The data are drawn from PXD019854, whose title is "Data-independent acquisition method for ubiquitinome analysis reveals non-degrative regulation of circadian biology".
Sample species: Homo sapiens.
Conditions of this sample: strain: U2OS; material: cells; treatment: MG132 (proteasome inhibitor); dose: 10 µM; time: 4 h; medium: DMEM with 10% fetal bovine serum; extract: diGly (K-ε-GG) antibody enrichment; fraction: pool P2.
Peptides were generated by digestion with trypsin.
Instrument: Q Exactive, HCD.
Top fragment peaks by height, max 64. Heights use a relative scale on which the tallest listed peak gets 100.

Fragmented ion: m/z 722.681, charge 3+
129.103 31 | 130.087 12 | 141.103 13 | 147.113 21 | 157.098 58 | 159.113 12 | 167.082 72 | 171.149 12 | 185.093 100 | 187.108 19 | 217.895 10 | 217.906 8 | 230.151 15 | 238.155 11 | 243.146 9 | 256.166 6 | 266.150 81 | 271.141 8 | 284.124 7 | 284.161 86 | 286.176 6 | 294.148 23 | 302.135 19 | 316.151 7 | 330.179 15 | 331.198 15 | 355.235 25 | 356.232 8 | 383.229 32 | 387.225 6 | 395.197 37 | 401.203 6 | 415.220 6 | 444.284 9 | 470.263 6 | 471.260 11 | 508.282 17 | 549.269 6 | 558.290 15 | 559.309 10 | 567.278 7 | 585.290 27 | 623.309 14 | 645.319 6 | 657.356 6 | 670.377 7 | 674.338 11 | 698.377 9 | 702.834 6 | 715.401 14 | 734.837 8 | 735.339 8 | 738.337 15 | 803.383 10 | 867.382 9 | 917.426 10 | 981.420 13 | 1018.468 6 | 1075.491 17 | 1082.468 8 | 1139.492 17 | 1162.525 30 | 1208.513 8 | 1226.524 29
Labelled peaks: 147.113 y1, 294.148 y2, 395.197 y3, 508.282 y4, 623.309 y5, 738.337 y6, 867.382 y7, 981.420 y8, 1082.468 y9, 1139.492 y10, 1226.524 y11, 734.837 y12^2+, 185.093 b2, 284.161 b3, 383.229 b4, 470.263 b5, 585.290 b6, 698.377 b7, 129.103 y1-H2O, 130.087 y1-NH3, 230.151 y2-CH4SO, 331.198 y3-CH4SO, 444.284 y4-CH4SO, 559.309 y5-CH4SO, 674.338 y6-CH4SO, 803.383 y7-CH4SO, 917.426 y8-CH4SO, 1018.468 y9-CH4SO, 1075.491 y10-CH4SO, 1162.525 y11-CH4SO, 1208.513 y11-H2O, 702.834 y12-CH4SO^2+, 167.082 b2-H2O, 266.150 b3-H2O, 567.278 b6-H2O, 157.098 a2, 256.166 a3, 355.235 a4, 670.377 a7, 159.113 internal SV-CO, 187.108 internal SV, 284.124 internal VSD-H2O, 286.176 internal SVV, 302.135 internal VSD, 316.151 internal SDL, 330.179 internal K(+114.04)S, 356.232 internal LK(+114.04), 401.203 internal VVSD, 415.220 internal VSDL, 471.260 internal DLK(+114.04), 558.290 internal SDLK(+114.04), 735.339 y12^2+ M+1
Hits:
- PSVVSDLK(+114.04)SGTNEDDLTM(+15.99)K: firm, 99%
Chemical formula: C88H148N24O37S; Explained intensity: 91%; Bond coverage: 17 of 18; Species: Homo sapiens